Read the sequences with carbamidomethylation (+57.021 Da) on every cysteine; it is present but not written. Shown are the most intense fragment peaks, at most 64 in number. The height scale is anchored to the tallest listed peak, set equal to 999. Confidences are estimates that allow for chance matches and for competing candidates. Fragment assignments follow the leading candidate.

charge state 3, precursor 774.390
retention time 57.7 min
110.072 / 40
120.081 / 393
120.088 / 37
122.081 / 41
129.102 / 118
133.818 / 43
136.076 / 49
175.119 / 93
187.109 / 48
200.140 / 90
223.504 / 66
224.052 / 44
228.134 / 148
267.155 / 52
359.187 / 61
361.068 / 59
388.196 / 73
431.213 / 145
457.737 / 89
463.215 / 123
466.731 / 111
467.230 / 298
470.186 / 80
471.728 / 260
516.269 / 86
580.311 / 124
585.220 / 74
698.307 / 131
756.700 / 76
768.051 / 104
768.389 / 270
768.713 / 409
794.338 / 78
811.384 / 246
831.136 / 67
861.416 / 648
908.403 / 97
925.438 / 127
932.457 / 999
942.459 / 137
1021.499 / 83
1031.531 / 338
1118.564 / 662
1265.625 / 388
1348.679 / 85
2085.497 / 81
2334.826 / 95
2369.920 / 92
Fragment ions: [(175.119, "y1 +R"), (467.230, "y3 +YE"), (580.311, "y4 +L"), (359.187, "y5^2 +H"), (861.416, "y7 +SG"), (431.213, "y7^2"), (932.457, "y8 +A"), (466.731, "y8^2"), (1031.531, "y9 +V"), (516.269, "y9^2"), (1118.564, "y10 +S"), (1265.625, "y11 +F"), (942.459, "b8"), (471.728, "b8^2"), (470.186, "b4-NH3"), (585.220, "b5-NH3"), (698.307, "b6-NH3"), (811.384, "b7-NH3"), (925.438, "b8-NH3"), (463.215, "b8-NH3^2"), (768.051, "precursor-H2O^3"), (768.389, "precursor-NH3^3"), (187.109, "SV internal"), (200.140, "IN-CO internal"), (228.134, "IN internal"), (110.072, "immonium H"), (120.081, "immonium F"), (136.076, "immonium Y")]
Match: QDKDDIINIFSVASGHLYER as its M+1 isotope
Confidence: 85%
Elemental formula: C102H158N28O34
Theoretical neutral mass: 2319.1495 Da
Intensity explained: 78%
Bonds covered: 10 of 19
Source protein: UDP-glucose:glycoprotein glucosyltransferase 1 (UGGT1, Q9NYU2)

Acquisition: Taxon: Homo sapiens. The proteins were cleaved with trypsin. Fragmented by HCD.